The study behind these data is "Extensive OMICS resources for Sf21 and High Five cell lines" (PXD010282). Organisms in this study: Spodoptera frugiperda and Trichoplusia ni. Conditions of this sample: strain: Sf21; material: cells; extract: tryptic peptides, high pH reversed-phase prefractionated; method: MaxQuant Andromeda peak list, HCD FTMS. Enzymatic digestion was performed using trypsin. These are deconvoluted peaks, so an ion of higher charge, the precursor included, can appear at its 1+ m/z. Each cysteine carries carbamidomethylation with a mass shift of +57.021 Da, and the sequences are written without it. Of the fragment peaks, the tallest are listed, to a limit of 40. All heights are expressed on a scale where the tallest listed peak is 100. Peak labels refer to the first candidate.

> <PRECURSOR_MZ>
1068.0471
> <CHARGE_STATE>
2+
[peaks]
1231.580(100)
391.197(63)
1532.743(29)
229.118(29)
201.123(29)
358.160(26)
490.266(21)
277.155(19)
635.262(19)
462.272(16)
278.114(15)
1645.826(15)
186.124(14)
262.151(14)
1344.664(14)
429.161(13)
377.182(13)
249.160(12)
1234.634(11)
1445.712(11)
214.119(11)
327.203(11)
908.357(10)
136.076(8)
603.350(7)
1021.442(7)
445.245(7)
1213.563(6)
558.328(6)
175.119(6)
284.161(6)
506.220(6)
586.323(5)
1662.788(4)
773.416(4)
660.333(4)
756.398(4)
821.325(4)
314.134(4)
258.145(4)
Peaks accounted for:
* 175.119 = y1 +R
* 262.151 = y2 +S
* 506.220 = y4 +DE
* 635.262 = y5 +E
* 821.325 = y7 +AD
* 908.357 = y8 +S
* 1021.442 = y9 +L
* 1231.580 = y11 +PI
* 1344.664 = y12 +L
* 1445.712 = y13 +T
* 1532.743 = y14 +S
* 1645.826 = y15 +I
* 277.155 = b2 +LY
* 391.197 = b3 +N
* 490.266 = b4 +V
* 603.350 = b5 +I
* 1213.563 = y11-H2O
* 586.323 = b5-NH3
* 773.416 = b7-H2O
* 249.160 = a2
* 462.272 = a4
* 186.124 = internal NV-CO
* 201.123 = internal IS
* 214.119 = internal NV
* 278.114 = internal YN
* 327.203 = internal NVI
* 377.182 = internal YNV
* 136.076 = immonium Y
Top hit: LYNVISTLPILSADEDESR, probability 0.95
Molecular formula: C93H151N23O34
Error: +0.1 ppm
Bonds covered: 14 of 18
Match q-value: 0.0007